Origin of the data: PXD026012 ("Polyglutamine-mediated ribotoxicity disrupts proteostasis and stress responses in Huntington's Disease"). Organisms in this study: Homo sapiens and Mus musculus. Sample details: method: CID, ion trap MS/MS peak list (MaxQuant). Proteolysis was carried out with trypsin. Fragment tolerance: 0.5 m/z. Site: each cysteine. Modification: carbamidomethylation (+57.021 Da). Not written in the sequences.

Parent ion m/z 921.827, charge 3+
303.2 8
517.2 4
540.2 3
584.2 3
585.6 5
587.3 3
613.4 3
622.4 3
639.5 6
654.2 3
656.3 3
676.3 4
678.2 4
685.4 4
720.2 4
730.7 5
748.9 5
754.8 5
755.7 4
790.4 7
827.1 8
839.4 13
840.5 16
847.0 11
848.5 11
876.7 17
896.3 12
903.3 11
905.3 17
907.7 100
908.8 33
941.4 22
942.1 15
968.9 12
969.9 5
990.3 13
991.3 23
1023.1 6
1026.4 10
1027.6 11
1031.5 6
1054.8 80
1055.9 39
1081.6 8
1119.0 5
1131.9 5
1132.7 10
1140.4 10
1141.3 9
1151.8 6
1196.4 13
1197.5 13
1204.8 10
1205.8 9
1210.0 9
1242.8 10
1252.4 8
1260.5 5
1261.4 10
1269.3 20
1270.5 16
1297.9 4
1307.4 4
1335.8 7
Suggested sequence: LIEEK[+43.0058]GAVEALAAALAHISGATSVDQR 0.75; or [+43.0058]-LIEEKGAVEALAAALAHISGATSVDQR 0.10
Localization is not certain.
Precursor neutral mass: 2762.459 Da
Fragment assignments under the best match: 303.2 = y2, 587.3 = y5-NH3, 656.3 = b5, 678.2 = y13 2+, 685.4 = a6, 748.9 = y15 2+, 876.7 = y18 2+, 903.3 = y9-NH3, 941.4 = y19 2+, 1026.4 = y21 2+, 1054.8 = y22 2+, 1140.4 = y23 2+, 1204.8 = y24 2+, 1269.3 = y25 2+